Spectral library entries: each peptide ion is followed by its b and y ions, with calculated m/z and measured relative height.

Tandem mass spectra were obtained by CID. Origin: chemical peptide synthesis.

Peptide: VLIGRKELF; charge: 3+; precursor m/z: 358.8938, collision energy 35
BEGIN PEAKS
213.160		10 (b2)
375.219		4 (y6++)
431.761		100 (y7++)
488.303		23 (y8++)
END PEAKS

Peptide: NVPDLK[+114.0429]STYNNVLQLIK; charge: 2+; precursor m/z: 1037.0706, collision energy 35
BEGIN PEAKS
373.281		1 (y3)
501.340		2 (y4)
614.424		3 (y5)
767.933		1 (y12++)
781.420		2 (b6)
824.475		5 (y13++)
827.535		2 (y7)
930.515		100 (y15++)
941.578		4 (y8)
964.018		2 (b16++)
980.049		2 (y16++)
1104.641		4 (y9)
1205.689		4 (y10)
1246.606		2 (b10)
1292.721		13 (y11)
1360.649		1 (b11)
1534.859		3 (y12)
1860.023		1 (y15)
END PEAKS

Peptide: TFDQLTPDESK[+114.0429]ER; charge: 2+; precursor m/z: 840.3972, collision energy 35
BEGIN PEAKS
249.123		1 (b2)
304.162		1 (y2)
364.150		3 (b3)
487.731		2 (y7++)
492.209		3 (b4)
538.254		1 (y8++)
546.299		2 (y3)
605.293		9 (b5)
633.331		6 (y4)
658.826		3 (y10++)
688.820		13 (b11++)
706.341		15 (b6)
716.339		8 (y11++)
762.374		5 (y5)
789.873		2 (y12++)
803.393		1 (b7)
877.401		2 (y6)
974.454		100 (y7)
1075.501		45 (y8)
1188.585		7 (y9)
1431.671		1 (y11)
1505.675		1 (b12)
END PEAKS

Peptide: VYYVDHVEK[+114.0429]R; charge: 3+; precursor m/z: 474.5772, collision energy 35
BEGIN PEAKS
263.139		8 (b2)
417.257		1 (y2)
426.202		1 (b3)
449.230		2 (y6++)
498.765		6 (y7++)
546.299		1 (y3)
580.296		100 (y8++)
661.828		11 (y9++)
END PEAKS

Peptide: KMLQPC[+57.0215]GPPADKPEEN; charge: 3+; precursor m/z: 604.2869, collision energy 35
BEGIN PEAKS
373.227		3 (b3)
408.199		4 (b7++)
450.209		4 (y8++)
456.725		11 (b8++)
488.199		2 (y4)
498.735		24 (y9++)
501.285		23 (b4)
505.252		2 (b9++)
527.246		9 (y10++)
540.770		4 (b10++)
616.294		3 (y5)
655.788		100 (y12++)
662.331		2 (b12++)
710.857		3 (b13++)
719.817		6 (y13++)
731.321		9 (y6)
758.369		5 (b6)
775.379		8 (b14++)
776.359		5 (y14++)
802.358		4 (y7)
815.390		20 (b7)
839.900		30 (b15++)
841.879		2 (y15++)
899.411		24 (y8)
912.443		1 (b8)
996.463		2 (y9)
1053.485		1 (y10)
END PEAKS

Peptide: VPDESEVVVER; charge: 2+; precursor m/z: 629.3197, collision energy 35
BEGIN PEAKS
197.128		1 (b2)
304.162		3 (y2)
312.155		2 (b3)
403.230		9 (y3)
441.198		4 (b4)
502.298		12 (y4)
528.230		2 (b5)
579.786		100 (y10++)
601.367		10 (y5)
657.273		5 (b6)
730.409		7 (y6)
756.341		5 (b7)
817.441		16 (y7)
855.409		4 (b8)
946.484		7 (y8)
954.478		1 (b9)
1061.511		17 (y9)
1158.564		4 (y10)
END PEAKS

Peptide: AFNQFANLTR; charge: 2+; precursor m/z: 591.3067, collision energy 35
BEGIN PEAKS
175.119		5 (y1)
219.113		7 (b2)
276.167		32 (y2)
333.156		8 (b3)
389.251		18 (y3)
461.214		19 (b4)
482.254		76 (y8++)
503.294		39 (y4)
555.788		8 (y9++)
574.331		100 (y5)
608.283		26 (b5)
679.320		15 (b6)
721.399		65 (y6)
793.363		7 (b7)
849.458		26 (y7)
906.447		17 (b8)
963.501		31 (y8)
1007.495		10 (b9)
END PEAKS